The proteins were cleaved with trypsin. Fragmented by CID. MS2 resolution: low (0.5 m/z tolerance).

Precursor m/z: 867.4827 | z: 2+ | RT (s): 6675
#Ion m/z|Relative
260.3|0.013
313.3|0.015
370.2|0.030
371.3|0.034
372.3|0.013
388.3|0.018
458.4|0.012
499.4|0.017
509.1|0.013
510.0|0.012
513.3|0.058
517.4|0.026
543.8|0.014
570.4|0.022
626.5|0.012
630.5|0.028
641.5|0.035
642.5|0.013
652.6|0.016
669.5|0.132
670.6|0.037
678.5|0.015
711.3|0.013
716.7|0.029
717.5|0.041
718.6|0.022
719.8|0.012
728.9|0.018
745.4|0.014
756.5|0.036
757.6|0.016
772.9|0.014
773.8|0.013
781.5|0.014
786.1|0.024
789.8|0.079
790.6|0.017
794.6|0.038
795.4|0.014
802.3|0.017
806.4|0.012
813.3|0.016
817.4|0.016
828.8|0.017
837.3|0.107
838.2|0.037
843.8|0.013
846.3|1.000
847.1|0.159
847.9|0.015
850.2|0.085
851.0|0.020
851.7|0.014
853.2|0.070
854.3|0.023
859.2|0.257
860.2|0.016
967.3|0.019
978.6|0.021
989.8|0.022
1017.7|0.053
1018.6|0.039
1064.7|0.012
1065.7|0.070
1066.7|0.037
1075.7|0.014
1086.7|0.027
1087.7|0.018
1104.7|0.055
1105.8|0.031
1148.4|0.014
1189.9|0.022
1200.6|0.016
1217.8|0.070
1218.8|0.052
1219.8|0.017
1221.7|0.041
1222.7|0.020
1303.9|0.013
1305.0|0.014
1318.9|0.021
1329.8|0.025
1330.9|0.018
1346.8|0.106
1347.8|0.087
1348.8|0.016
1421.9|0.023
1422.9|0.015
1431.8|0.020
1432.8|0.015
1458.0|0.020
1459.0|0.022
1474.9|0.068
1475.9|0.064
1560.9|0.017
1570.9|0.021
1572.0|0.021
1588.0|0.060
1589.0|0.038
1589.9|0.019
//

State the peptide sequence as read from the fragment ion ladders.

In neutral form, the 2+ precursor at m/z 867.4827 has a mass of 1732.951 Da.

Starting from water plus a proton (19.018), the y series reads from the C-terminus:
y(n) 517.4: +498.4 = a gap, not read here
y(n) 630.5: +113.1 = L/I
y(n) 717.5: +87.0 = S
y(n) 978.6: +261.1 = a gap that may be C(+57.02) + T, or F + N, or M(+15.99) + N (this step gives no order)
y(n) 1065.7: +87.1 = S
y(n) 1221.7: +156.0 = a gap that may be R, or G + V (this step gives no order)
y(n) 1421.9: +200.2 = a gap that may be A + E, or L/I + S, or T + V (this step gives no order)
Remainder from the last y ion to MH+: 312.1 = a mass that would fit R + R

For the b series, read from the N-terminus and start from a proton (1.007):
b(n) 513.3: +512.3 = a gap, not read here
b(n) 570.4: +57.1 = G
b(n) 669.5: +99.1 = V
b(n) 756.5: +87.0 = S
b(n) 1017.7: +261.2 = a gap that may be C(+57.02) + T, or F + N, or M(+15.99) + N (this step gives no order)
b(n) 1104.7: +87.0 = S
b(n) 1217.8: +113.1 = L/I
b(n) 1346.8: +129.0 = E
b(n) 1474.9: +128.1 = K/Q
b(n) 1588.0: +113.1 = L/I
End of the b ladder to MH+ - H2O: 127.9 = K/Q

From these steps alone: <312.1><200.2>GVS<261.2>SLE(K/Q)L(K/Q). I and L are not distinguished.

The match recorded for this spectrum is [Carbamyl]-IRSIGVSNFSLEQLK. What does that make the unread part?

312.1 Da is [Carbamyl]-IR, whose residues add up to 312.191.
200.2 Da is SI, whose residues add up to 200.116.
261.2 Da is NF, whose residues add up to 261.111.
The whole peptide comes to 1732.947 Da, against 1732.951 measured.

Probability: 0.85
Fragment matches:
y4	517.4
y5	630.5
y6	717.5
y8	978.6
y9	1065.7
y11	1221.7
y13	1421.9
y14++	789.8
b4	513.3
b5	570.4
b6	669.5
b7	756.5
b9	1017.7
b10	1104.7
b11	1217.8
b12	1346.8
b13	1474.9
b14	1588.0
y3-NH3	371.3
b10-H2O	1086.7
b12-NH3	1329.8
b13-NH3	1458.0
b14-NH3	1570.9
a6	641.5
a9	989.8
a11	1189.9
a12	1318.9
b6 iso1	670.6
y6 iso1	718.6
b7 iso1	757.6
b9 iso1	1018.6
y9 iso1	1066.7
b10 iso1	1105.8
b11 iso1	1218.8
y11 iso1	1222.7
b12-NH3 iso1	1330.9
b12 iso1	1347.8
y13 iso1	1422.9
b13-NH3 iso1	1459.0
b13 iso1	1475.9
b14-NH3 iso1	1572.0
b14 iso1	1589.0